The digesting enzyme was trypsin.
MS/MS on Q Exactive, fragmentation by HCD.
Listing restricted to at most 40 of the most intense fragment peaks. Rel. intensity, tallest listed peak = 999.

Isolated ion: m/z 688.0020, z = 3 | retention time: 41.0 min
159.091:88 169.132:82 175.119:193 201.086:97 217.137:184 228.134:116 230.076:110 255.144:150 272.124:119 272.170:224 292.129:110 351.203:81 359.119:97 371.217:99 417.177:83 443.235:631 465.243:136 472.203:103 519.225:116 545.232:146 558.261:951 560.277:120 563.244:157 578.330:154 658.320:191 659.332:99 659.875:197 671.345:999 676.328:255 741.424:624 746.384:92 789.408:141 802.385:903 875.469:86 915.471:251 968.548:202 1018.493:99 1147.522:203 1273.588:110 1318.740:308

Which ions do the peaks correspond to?
y1+ at 175.119, b2+ at 201.086, internal IN at 228.134, internal ND at 230.076, y2-NH3+ at 255.144, b3+ at 272.124, y2+ at 272.170, internal YQ at 292.129, internal NDE at 359.119, b4-H2O+ at 417.177, y4+ at 443.235, internal INDE at 472.203, b5-H2O+ at 545.232, y5+ at 558.261, b5+ at 563.244, b6-H2O+ at 658.320, y6+ at 671.345, b6+ at 676.328, b7+ at 789.408, y7+ at 802.385, y8+ at 915.471, b10+ at 1147.522, y11+ at 1273.588

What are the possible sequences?
EAAYQIINDELMLDGNPR
Confidence in the match: 0.99
Runners-up: -